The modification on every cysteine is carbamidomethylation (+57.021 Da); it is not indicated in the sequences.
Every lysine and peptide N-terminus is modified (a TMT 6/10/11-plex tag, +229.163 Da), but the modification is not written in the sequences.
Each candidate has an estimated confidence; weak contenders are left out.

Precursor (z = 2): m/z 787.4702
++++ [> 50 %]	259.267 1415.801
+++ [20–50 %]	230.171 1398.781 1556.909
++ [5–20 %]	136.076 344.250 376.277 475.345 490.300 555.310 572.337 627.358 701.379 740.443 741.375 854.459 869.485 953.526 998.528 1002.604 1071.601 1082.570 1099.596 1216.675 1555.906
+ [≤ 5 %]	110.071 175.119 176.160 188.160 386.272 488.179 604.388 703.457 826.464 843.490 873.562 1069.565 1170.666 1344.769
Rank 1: RADEGIVEVK (prob. 99%)
Molecular formula: C63[13C]8H122N16[15N]2O21; Monoisotopic mass: 1572.9241 Da; Mass error: +1.1 ppm; Matched intensity: 33%; Protein match: Proline--tRNA ligase (proS, O31755); Protein positions: 533-542; Species: Bacillus subtilis; Residues the ladder does not order: A2-D3, G5-I6
Peak labels: y1 = 376.277 | y2 = 475.345 | y3 = 604.388 | y4 = 703.457 | y6 = 873.562 | y7 = 1002.604 | b1 = 386.272 | b3 = 572.337 | b4 = 701.379 | b8 = 1099.596 | y9-H2O = 1170.666 | b3-NH3 = 555.310 | b5-NH3 = 741.375 | b6-NH3 = 854.459 | b7-NH3 = 953.526 | b8-NH3 = 1082.570 | a8 = 1071.601 | intact tag = 230.171

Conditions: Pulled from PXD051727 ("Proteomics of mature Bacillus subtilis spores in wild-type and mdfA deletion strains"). Origin (species): Bacillus subtilis PY79. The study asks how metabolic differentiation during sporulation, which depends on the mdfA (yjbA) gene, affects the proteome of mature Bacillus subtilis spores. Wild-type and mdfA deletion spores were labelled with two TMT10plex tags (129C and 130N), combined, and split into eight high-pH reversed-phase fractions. Conditions of this sample: strain: PY79; material: mature spores; extract: high pH reversed-phase peptide fraction; fraction: 2. Proteins were digested with trypsin. Spectra from Orbitrap Fusion.